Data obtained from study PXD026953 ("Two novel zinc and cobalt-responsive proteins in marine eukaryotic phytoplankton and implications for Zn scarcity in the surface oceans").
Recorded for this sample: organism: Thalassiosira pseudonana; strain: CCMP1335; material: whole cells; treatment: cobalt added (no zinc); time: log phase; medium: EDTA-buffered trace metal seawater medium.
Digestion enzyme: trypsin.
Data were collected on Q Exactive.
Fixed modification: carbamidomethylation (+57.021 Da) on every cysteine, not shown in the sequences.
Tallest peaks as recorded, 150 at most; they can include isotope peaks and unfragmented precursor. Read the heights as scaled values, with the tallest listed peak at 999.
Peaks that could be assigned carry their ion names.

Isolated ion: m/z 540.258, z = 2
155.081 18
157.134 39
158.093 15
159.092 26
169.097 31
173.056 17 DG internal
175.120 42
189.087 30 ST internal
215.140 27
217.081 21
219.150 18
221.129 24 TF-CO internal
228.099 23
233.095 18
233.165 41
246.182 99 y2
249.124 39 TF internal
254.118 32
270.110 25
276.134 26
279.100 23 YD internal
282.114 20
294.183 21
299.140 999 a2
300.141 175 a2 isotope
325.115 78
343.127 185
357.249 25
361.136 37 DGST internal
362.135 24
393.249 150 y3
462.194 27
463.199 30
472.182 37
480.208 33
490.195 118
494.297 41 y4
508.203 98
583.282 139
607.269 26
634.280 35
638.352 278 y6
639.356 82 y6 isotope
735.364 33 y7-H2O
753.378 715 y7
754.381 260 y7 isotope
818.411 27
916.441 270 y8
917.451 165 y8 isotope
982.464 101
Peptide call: YYDGSTFVK - very high, 99%
Mods: none
Formula: C51H70N10O16
Intensity explained: 71%
Bond coverage: 6 of 8
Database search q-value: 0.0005
Protein: N-acetyl-gamma-glutamyl-phosphate reductase, urea cycle (AGPR, B8BUF7)
Measured neutral mass: 1078.501 Da